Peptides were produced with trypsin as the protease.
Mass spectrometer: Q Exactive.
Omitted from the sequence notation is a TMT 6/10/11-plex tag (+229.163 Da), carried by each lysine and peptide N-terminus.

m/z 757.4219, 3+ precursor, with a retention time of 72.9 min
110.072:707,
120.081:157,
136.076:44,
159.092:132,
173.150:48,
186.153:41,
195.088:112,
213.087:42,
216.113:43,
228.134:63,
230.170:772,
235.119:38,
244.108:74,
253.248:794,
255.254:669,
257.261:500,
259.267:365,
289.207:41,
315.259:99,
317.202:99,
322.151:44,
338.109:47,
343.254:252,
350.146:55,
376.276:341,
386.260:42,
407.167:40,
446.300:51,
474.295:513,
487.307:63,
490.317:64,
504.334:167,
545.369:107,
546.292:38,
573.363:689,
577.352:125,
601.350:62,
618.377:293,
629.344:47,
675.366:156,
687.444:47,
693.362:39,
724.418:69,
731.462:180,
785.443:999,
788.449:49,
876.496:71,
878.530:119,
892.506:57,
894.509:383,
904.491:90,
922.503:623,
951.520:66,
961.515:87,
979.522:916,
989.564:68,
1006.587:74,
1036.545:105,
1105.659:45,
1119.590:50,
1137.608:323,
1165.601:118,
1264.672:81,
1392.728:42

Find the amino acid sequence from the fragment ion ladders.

The precursor m/z of 757.4219 at charge 3+ translates to a neutral mass of 2269.244 Da.

y fragments, read from the C-terminus, starting with one water and one proton (19.018):
y1 376.276: +357.258 = K(+229.16)
y2 504.334: +128.058 = Q
y3 618.377: +114.043 = N
y4 731.462: +113.085 = L/I
y5 878.530: +147.068 = F
y6 1006.587: +128.057 = Q
y7 1105.659: +99.072 = V
Final y -> MH+: 1164.59 = residues left unassigned

From the N-terminus, the b series, with one proton (1.007) as its origin:
b1 343.254: +342.247 = L/I with the terminal +229.16
b2 474.295: +131.041 = M
b3 573.363: +99.068 = V
b5 785.443: +212.080 = a gap that could be D + P
b6 922.503: +137.060 = H
b7 979.522: +57.019 = G
b8 1165.601: +186.079 = W
b9 1264.672: +99.071 = V
b10 1392.728: +128.056 = Q

Putting the steps together: LMV[212.080 Da]HGWVQFLNQK. This is not a full sequence. L is written for L/I.

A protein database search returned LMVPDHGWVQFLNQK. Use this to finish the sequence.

- PD: calculated 212.080, observed 212.080
Total: 2269.245 Da calculated, 2269.244 Da from the precursor.

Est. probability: 0.99
Peak labels:
b5+: 785.443
b7+: 979.522
cleaved tag: 230.170
immonium H: 110.072
b3+: 573.363
b6+: 922.503
b2+: 474.295
a6+: 894.509
y1+: 376.276
a8+: 1137.608
y3+: 618.377
b1+: 343.254
y4+: 731.462
y2+: 504.334
immonium F: 120.081
immonium W: 159.092
y5+: 878.530
b8+: 1165.601
int(HG): 195.088
a3+: 545.369
a1+: 315.259
b6-H2O+: 904.491
b7-H2O+: 961.515
b9+: 1264.672
int(GW): 244.108
y6+: 1006.587
y6-NH3+: 989.564
int(VQ): 228.134
y2-NH3+: 487.307
y3-NH3+: 601.350
int(PDH): 350.146
a2+: 446.300
y7+: 1105.659
int(GW-CO): 216.113
int(PD): 213.087
b10+: 1392.728
int(PDHG): 407.167